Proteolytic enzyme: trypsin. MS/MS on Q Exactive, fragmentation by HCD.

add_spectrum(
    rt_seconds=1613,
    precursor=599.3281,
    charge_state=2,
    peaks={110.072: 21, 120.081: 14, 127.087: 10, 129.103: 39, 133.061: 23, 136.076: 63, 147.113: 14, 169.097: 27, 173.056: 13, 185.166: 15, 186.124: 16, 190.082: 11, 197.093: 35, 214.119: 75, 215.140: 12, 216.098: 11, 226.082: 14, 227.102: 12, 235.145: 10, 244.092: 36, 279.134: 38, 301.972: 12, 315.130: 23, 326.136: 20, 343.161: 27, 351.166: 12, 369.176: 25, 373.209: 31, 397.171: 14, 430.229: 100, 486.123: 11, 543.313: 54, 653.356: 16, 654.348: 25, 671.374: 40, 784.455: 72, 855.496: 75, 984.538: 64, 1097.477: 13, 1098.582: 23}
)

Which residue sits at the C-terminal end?
Lysine, written K.

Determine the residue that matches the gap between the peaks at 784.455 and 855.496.
The match is alanine (A): gap 71.041, residue mass 71.037.

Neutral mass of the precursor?
Multiplying (m/z − 1.00728) by 2 gives a neutral mass of 1196.642 Da.

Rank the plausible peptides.
VNEALQLGPEK
Probability: 0.99

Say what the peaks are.
129.103 y1-H2O
147.113 y1
186.124 a2
197.093 b2-NH3
214.119 b2
216.098 internal NE-CO
226.082 internal NE-H2O
227.102 internal PE
244.092 internal NE
315.130 internal NEA
326.136 b3-NH3
343.161 b3
373.209 y3
397.171 b4-NH3
430.229 y4
543.313 y5
653.356 y6-H2O
654.348 y6-NH3
671.374 y6
784.455 y7
855.496 y8
984.538 y9
1098.582 y10

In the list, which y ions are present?
y1, y3, y4, y5, y6, y7, y8, y9 and y10.

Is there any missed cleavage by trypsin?
There are none.

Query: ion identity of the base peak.
The ion observed at m/z 430.229 is y4. It represents the last 4 residues (GPEK), charge 1+.